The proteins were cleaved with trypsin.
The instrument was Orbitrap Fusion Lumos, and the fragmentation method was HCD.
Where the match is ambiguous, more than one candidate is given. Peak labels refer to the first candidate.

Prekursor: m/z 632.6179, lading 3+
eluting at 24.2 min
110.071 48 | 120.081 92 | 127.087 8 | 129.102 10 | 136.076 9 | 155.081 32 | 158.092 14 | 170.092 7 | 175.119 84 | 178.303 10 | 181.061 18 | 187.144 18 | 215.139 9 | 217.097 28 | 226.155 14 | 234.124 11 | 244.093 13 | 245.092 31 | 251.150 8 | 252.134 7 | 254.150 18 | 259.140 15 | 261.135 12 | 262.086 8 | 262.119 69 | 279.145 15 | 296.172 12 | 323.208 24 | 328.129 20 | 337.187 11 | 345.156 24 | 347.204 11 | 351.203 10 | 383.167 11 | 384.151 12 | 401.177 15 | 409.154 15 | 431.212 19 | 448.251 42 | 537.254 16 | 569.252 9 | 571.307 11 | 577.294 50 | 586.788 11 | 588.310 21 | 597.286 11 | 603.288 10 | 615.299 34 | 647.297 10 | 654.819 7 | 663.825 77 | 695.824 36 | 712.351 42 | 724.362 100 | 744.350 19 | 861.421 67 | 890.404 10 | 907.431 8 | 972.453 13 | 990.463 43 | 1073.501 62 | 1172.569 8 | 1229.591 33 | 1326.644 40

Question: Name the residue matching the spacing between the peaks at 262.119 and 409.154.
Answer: The interval measures 147.035 and matches methionine (M) with oxidation, residue mass 147.035.

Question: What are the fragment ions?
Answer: 110.071 [imm(H)], 120.081 [imm(F)], 127.087 [internal PG-CO], 155.081 [internal PG], 158.092 [y1-NH3+], 175.119 [y1+], 234.124 [a2+], 245.092 [b2-NH3+], 252.134 [internal PPG], 254.150 [internal PGV], 259.140 [y2-NH3+], 262.086 [internal NM[Oxidation]], 262.119 [b2+], 345.156 [b3-CH4SO+], 347.204 [y3+], 351.203 [internal PPGV], 409.154 [b3+], 431.212 [y7++], 448.251 [y4+], 537.254 [y9-CH4SO++], 569.252 [y9++], 577.294 [y5+], 615.299 [y11-CH4SO++], 647.297 [y11++], 663.825 [y12-CH4SO++], 695.824 [y12++], 712.351 [y13-CH4SO++], 724.362 [y6+], 744.350 [y13++], 861.421 [y7+], 972.453 [y8-H2O+], 990.463 [y8+], 1073.501 [y9-CH4SO+], 1172.569 [y10-CH4SO+], 1229.591 [y11-CH4SO+], 1326.644 [y12-CH4SO+]

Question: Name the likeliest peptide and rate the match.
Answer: FNM[Oxidation]PPGVM[Oxidation]EHFETATR
Reliability: confident

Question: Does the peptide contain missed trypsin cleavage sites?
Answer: No missed cleavages.

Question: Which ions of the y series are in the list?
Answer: y1, y3, y4, y5, y6, y7, y8, y9, y11, y12 and y13.

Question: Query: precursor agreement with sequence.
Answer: m/z calculated: 632.6187. Resulting error: -1.2 ppm.

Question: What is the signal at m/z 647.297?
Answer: m/z: 647.297 | Ion: y11++ | Description: the last 11 residues (GVMEHFETATR), charge 2+